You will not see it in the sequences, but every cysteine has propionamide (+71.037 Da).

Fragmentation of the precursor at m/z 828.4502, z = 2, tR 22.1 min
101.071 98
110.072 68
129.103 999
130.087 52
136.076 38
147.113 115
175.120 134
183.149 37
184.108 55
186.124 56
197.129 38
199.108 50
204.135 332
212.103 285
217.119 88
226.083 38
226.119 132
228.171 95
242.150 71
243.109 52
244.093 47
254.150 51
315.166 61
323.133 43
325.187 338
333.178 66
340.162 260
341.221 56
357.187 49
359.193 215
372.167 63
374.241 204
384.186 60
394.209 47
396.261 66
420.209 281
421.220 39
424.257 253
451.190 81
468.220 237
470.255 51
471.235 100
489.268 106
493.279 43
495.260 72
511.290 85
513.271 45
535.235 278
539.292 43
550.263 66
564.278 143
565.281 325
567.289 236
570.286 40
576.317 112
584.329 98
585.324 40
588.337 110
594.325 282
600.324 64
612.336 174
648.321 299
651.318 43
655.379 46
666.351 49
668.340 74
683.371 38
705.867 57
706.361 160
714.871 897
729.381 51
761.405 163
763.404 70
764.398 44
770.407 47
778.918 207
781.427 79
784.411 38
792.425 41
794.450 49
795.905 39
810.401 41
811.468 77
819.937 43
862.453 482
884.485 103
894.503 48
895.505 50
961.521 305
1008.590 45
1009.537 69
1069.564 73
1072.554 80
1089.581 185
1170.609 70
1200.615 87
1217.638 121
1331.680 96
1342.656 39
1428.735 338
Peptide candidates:
1. VKPNQQVTIIDSEGK - 0.99
Mass error: -1.9 ppm
Intensity explained: 59%
Bond coverage: 14 of 14
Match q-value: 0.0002
Precursor neutral mass: 1654.886 Da
Residues the ladder does not order: none
Fragment matches: imm(Q) 101.071; y1-H2O 129.103; y1-NH3 130.087; y1 147.113; internal PN-CO 184.108; y2-H2O 186.124; y2 204.135; internal PN 212.103; b2 228.171; internal NQ 243.109; y3-H2O 315.166; y3 333.178; internal PNQ 340.162; y4 420.209; internal PNQQ 468.220; y5 535.235; internal PNQQV 567.289; y11-H2O 2+ 600.324; y6 648.321; y12 2+ 666.351; internal PNQQVT 668.340; y13-H2O 2+ 705.867; y13-NH3 2+ 706.361; y13 2+ 714.871; y7 761.405; y14-NH3 2+ 770.407; y14 2+ 778.918; b7 794.450; p-NH3 2+ 819.937; y8 862.453; b8 895.505; y9 961.521; b9 1008.590; y10-NH3 1072.554; y10 1089.581; y11-NH3 1200.615; y11 1217.638; y12 1331.680; y13 1428.735

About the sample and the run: Cleavage enzyme: trypsin. Acquisition was done on Q Exactive.